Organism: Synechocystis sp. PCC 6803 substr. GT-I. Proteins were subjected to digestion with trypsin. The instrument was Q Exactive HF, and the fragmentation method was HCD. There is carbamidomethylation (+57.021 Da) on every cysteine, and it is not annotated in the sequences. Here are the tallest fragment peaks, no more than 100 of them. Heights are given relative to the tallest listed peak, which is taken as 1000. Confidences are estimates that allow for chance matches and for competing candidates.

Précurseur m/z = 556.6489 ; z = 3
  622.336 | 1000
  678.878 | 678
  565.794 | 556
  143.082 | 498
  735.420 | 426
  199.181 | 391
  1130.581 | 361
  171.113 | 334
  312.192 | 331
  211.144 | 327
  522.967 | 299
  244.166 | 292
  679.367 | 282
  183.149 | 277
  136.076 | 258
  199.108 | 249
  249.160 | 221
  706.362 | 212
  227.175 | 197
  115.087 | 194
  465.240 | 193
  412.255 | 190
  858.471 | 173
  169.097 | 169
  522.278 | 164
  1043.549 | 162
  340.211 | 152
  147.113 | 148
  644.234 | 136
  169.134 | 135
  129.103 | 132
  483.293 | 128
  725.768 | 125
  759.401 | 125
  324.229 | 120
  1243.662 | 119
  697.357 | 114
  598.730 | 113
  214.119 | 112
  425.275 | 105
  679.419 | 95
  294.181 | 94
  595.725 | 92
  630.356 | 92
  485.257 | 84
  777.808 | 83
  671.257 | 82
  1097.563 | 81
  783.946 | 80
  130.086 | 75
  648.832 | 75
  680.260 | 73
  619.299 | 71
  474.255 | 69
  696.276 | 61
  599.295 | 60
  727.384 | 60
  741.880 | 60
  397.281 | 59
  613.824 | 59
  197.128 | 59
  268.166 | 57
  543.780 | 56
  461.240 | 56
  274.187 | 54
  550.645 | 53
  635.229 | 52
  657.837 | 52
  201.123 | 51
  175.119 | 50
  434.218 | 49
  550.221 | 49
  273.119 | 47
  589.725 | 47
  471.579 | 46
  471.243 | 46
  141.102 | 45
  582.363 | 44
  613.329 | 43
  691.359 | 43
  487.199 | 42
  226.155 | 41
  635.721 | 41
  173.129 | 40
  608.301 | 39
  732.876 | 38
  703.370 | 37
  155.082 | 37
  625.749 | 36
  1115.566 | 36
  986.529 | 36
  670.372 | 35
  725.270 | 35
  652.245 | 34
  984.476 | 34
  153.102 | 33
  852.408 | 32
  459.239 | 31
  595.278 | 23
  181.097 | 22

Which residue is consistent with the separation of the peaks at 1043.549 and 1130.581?
It works out to 87.032, which fits serine (S) (residue mass 87.032).

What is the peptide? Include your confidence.
TPLIISGQVERPTEK (confidence 0.99)

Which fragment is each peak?
147.113 [y1], 474.255 [y4], 630.356 [y5], 759.401 [y6], 858.471 [y7], 986.529 [y8], 1043.549 [y9], 522.278 [y9²⁺], 1130.581 [y10], 565.794 [y10²⁺], 1243.662 [y11], 622.336 [y11²⁺], 678.878 [y12²⁺], 735.420 [y13²⁺], 783.946 [y14²⁺], 522.967 [y14³⁺], 199.108 [b2], 312.192 [b3], 425.275 [b4], 129.103 [y1-H2O], 130.086 [y1-NH3], 613.329 [y5-NH3], 485.257 [y8-NH3²⁺], 613.824 [y11-NH3²⁺], 181.097 [b2-H2O], 294.181 [b3-H2O], 171.113 [a2], 397.281 [a4], 550.645 [precursor-H2O³⁺], 173.129 [int IS-CO], 183.149 [int PL-CO], 199.181 [int LI-CO], 201.123 [int IS], 211.144 [int PL], 227.175 [int LI], 273.119 [int SGQ], 324.229 [int PLI]